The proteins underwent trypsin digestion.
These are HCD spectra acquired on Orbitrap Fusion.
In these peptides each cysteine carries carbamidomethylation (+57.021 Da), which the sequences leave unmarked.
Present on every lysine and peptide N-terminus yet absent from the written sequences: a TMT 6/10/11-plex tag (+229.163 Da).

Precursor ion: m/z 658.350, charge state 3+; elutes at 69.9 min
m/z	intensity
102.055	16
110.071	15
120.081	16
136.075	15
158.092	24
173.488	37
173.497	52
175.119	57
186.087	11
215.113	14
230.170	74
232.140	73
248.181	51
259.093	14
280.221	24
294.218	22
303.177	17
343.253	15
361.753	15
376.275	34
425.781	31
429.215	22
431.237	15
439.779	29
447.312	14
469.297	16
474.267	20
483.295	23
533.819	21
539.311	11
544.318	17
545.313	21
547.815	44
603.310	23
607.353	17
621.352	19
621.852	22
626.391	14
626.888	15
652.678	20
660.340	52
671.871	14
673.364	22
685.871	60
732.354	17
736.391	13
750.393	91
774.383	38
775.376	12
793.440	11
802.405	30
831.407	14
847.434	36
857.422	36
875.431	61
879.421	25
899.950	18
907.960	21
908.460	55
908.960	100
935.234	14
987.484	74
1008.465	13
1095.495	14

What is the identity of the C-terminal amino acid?
Arginine, written R.

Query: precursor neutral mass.
1972.028 Da, where the mass equals 3 times (m/z − 1.00728).

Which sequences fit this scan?
1. KYQSEFEEIEGR (prob. 99%)

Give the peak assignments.
750.39 = b8^2 | 230.17 = cleaved tag | 232.14 = y2 | 685.87 = b7^2 | 175.12 = y1 | 547.82 = b5^2 | 439.78 = b3^2 | 879.42 = y7 | 158.09 = y1-NH3 | 483.30 = b4^2 | 603.31 = y5 | 621.85 = b6^2 13C | 294.22 = b1^2 | 474.27 = y4 | 652.68 = prec-NH3^3 | 621.35 = b6^2 | 732.35 = y6 | 102.06 = imm E | 120.08 = imm F | 136.08 = imm Y | 1095.50 = y9 | 215.11 = y2-NH3 | 1008.47 = y8
Probably mixed in: LSDDNTIGQEEIQQR, charge 3, m/z 659.00; its peaks: 303.18 = y2 | 431.24 = y3 | 544.32 = y4 | 545.31 = b3 | 660.34 = b4 | 673.36 = y5 | 774.38 = b5 | 802.41 = y6 | 875.43 = b6 | 987.48 = y8